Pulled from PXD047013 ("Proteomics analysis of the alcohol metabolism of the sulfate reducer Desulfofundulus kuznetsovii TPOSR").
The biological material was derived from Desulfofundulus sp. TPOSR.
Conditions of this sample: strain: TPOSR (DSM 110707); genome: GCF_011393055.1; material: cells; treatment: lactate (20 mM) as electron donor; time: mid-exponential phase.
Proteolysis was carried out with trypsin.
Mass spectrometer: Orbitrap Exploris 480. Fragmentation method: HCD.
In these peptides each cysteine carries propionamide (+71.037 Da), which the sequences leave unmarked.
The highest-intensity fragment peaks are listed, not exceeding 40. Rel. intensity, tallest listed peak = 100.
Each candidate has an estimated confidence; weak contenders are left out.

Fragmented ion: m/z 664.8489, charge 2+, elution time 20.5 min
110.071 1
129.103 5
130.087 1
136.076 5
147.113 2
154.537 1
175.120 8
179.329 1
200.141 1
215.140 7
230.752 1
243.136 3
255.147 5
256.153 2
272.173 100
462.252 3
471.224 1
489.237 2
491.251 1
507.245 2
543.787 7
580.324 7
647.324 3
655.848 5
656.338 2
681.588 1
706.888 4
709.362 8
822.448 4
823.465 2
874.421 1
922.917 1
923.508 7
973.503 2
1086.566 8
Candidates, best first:
1) EIYTLEGKGYR 99%
Elemental formula: C60H93N15O19 | Monoisotopic mass: 1327.6772 Da | Error: +4.5 ppm | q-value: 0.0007 | Protein: Carbamoyl phosphate synthase small chain (carA, A0A1M6BSX3) | Residues: 164-174 | Observed mass: 1327.683 Da | Order not fixed by the main ion series: E1-I2, G7-Y10
Ion assignments:
Imm-Y: 136.076
y1: 175.120
a2: 215.140
b2: 243.136
y8(2+): 462.252
b4-18: 489.237
b4: 507.245
y9(2+): 543.787
y5: 580.324
precursor-18(2+): 655.848
precursor-17(2+): 656.338
y6: 709.362
y7: 822.448
y8: 923.508
b9-18: 973.503
y9: 1086.566